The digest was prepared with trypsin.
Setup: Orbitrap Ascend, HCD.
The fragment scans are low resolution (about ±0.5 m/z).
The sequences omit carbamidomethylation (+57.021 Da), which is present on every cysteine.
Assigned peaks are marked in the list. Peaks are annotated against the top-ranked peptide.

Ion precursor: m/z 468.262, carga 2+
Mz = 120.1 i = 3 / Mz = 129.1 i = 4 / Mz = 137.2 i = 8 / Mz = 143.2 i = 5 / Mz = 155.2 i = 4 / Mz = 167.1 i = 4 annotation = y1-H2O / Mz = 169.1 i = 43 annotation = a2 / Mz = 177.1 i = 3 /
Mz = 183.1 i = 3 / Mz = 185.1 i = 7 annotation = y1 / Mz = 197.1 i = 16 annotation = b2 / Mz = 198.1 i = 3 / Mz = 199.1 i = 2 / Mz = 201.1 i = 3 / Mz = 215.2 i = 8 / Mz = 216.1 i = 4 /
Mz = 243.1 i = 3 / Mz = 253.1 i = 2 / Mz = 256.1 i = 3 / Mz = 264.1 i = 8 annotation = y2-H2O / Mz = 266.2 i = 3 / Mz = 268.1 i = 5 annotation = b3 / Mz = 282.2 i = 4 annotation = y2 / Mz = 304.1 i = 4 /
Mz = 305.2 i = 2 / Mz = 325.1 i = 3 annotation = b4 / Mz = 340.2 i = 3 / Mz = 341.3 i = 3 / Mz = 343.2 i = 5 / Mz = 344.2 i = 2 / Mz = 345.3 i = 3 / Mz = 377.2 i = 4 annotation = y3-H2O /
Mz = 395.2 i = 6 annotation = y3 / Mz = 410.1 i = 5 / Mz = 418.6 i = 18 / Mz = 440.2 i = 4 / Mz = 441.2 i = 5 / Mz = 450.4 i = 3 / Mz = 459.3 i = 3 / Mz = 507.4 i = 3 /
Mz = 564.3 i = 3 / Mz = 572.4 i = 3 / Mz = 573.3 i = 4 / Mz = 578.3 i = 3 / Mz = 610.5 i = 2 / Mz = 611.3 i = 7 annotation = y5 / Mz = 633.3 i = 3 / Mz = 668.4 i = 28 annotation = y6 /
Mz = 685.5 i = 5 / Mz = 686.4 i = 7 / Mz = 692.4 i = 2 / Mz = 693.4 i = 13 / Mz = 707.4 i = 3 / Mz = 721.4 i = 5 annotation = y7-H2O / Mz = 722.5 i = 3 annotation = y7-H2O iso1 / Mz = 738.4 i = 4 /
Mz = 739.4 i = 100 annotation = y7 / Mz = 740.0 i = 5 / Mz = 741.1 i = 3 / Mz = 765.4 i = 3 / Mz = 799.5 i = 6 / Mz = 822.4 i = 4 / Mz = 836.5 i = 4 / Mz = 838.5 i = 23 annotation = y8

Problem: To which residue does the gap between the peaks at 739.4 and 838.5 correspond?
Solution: The gap equals 99.1 and corresponds to valine (V), which has a residue mass of 99.1.

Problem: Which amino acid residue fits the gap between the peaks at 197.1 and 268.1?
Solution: Taking the difference yields 71.0, in agreement with alanine (A), residue mass 71.0.

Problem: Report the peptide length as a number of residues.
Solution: 9 amino acid residues.

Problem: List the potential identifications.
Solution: {"PVAGSELPR[Label:13C(6)15N(4)]": "99%"}

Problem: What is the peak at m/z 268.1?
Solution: m/z 268.1 corresponds to b3, i.e. the first 3 residues (PVA), charge 1+.

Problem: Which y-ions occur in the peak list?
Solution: y1, y2, y3, y5, y6, y7 and y8.

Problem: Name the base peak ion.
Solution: m/z 739.4, ion y7, the last 7 residues (AGSELPR), charge 1+.

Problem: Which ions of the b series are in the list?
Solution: b2, b3 and b4.